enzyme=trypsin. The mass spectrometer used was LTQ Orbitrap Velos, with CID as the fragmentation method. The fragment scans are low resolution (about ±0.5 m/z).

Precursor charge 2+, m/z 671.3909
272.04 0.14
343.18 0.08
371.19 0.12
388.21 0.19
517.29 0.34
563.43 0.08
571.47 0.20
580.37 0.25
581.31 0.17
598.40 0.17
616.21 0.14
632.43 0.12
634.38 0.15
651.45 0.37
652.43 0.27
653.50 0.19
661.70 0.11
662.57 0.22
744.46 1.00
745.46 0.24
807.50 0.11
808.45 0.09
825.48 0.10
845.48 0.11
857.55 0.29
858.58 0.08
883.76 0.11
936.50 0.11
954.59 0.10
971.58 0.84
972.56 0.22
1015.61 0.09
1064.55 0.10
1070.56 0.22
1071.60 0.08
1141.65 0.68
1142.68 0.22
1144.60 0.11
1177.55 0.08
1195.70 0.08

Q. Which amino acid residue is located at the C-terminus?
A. That is lysine (K).

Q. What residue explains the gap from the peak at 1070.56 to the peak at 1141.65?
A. Gap of 71.09 observed, consistent with residue mass 71.04 for alanine (A).

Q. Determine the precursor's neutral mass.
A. Computed: 1340.767 Da. Method: (m/z − 1.00728) × 2.

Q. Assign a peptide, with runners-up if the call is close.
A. TVAVNLAGVEGALK (0.99)

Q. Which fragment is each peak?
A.
272.04	b3
343.18	a4
371.19	b4
388.21	y4
517.29	y5
571.47	y12^2+
580.37	b6-H2O
598.40	b6
616.21	y6
651.45	b7-H2O
662.57	precursor-H2O^2+
744.46	y8
745.46	y8 M+1
807.50	b9-H2O
825.48	b9
857.55	y9
858.58	y9 M+1
936.50	b10-H2O
954.59	b10
971.58	y10
972.56	y10 M+1
1064.55	b12-H2O
1070.56	y11
1071.60	y11 M+1
1141.65	y12
1142.68	y12 M+1
1177.55	b13-H2O
1195.70	b13

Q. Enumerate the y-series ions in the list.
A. y4, y5, y6, y8, y9, y10, y11 and y12.

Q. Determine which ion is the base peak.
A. Peak at m/z 744.46, assigned y8: the last 8 residues (AGVEGALK), charge 1+.

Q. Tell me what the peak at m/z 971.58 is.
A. That peak, m/z 971.58, is y10: the last 10 residues (NLAGVEGALK), charge 1+.